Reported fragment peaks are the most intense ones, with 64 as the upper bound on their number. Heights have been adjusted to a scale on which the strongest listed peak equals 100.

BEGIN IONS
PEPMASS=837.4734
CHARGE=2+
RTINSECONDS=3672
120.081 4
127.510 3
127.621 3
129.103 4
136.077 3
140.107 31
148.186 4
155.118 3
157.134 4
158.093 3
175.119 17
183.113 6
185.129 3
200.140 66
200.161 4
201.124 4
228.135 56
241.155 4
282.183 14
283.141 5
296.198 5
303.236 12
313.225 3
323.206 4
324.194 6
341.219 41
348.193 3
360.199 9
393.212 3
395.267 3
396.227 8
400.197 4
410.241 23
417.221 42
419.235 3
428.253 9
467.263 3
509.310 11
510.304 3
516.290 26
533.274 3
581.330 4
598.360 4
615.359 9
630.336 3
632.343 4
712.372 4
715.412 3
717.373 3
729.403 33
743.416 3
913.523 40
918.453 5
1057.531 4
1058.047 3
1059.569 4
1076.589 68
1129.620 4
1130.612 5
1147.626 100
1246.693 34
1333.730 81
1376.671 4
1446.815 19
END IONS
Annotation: 175.119 y1 +R; 360.199 y3 +GQ; 417.221 y4 +G; 516.290 y5 +V; 615.359 y6 +V; 729.403 y7 +N; 913.523 y8 +K(prop); 1076.589 y9 +Y; 1147.626 y10 +A; 1246.693 y11 +V; 1333.730 y12 +S; 1446.815 y13 +L; 228.135 b2 +NL; 341.219 b3 +L; 428.253 b4 +S; 598.360 b6 +VA; 158.093 y1-NH3; 400.197 y4-NH3; 712.372 y7-NH3; 323.206 b3-H2O; 324.194 b3-NH3; 410.241 b4-H2O; 509.310 b5-H2O; 581.330 b6-NH3; 743.416 b7-H2O; 200.140 a2; 313.225 a3; 183.113 int(LS-H2O); 201.124 int(LS); 348.193 int(YK(prop)); 533.274 int(AYK(prop)N); 136.077 imm. Y
Interpretation: NLLSVAYK(prop)NVVGGQR
Posterior probability: 90%
Lower-ranked matches: none found
Mods: propionylation on K8
Calculated monoisotopic mass: 1672.9261 Da
Precursor mass error: +3.7 ppm
Intensity explained: 82%
Backbone bonds with an ion: 12 of 14
Protein: 14-3-3 protein sigma (SFN, P31947)
Protein's organism: Homo sapiens
Precursor neutral mass: 1672.932 Da

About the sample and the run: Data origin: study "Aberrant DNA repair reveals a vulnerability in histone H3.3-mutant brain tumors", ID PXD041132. The sample comes from Homo sapiens. Sample details: strain: U2OS; material: cells (histone gel bands from total extract). Cleaved with trypsin. The fragmentation method was HCD, and the measurements were made on Q Exactive HF.